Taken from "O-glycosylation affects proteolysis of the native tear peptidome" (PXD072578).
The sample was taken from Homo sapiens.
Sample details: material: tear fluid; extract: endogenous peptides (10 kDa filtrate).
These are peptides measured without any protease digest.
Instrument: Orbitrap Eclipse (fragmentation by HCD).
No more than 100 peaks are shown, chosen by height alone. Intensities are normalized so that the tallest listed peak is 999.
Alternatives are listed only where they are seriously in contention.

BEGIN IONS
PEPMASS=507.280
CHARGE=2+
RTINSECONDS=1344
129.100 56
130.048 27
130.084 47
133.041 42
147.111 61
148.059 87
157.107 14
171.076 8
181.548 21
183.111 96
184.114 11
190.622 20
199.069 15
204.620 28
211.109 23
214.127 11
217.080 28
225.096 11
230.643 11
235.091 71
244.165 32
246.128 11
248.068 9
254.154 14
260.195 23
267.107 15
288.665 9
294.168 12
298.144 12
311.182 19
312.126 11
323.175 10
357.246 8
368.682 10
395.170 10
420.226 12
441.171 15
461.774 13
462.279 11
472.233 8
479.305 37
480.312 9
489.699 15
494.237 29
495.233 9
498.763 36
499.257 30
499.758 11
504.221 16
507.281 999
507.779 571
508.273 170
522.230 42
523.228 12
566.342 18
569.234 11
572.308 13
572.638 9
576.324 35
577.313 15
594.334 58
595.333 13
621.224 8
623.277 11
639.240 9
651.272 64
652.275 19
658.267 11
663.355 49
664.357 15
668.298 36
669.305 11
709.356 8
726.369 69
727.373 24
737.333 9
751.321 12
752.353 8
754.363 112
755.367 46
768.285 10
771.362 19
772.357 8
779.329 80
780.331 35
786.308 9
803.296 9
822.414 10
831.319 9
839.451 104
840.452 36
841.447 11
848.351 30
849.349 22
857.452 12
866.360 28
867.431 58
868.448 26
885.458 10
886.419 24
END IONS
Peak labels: y1-H2O (129.100); y1-NH3 (130.084); imm C(cam) (133.041); y1 (147.111); b4²⁺ (204.620); b2 (214.127); b5²⁺ (254.154); y2 (260.195); b6-H2O²⁺ (288.665); b3 (311.182); b7-H2O²⁺ (368.682); y3 (420.226); prec-NH3²⁺ (498.763); prec²⁺ (507.281); prec²⁺ iso1 (507.779); b6-H2O (576.324); b6-NH3 (577.313); b6 (594.334); b6 iso1 (595.333); a7 (726.369); a7 iso1 (727.373); b7-NH3 (737.333); b7 (754.363); b7 iso1 (755.367); y8-H2O (839.451); y8-H2O iso1 (840.452); y8 (857.452); b8 (867.431)
Potential peptides:
- RGPPVSC[+57.0215]IK [99%]
Calculated mass: 1012.5488 Da; Cleavages seen: 8 of 8; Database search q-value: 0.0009; Order not shown by the fragments: none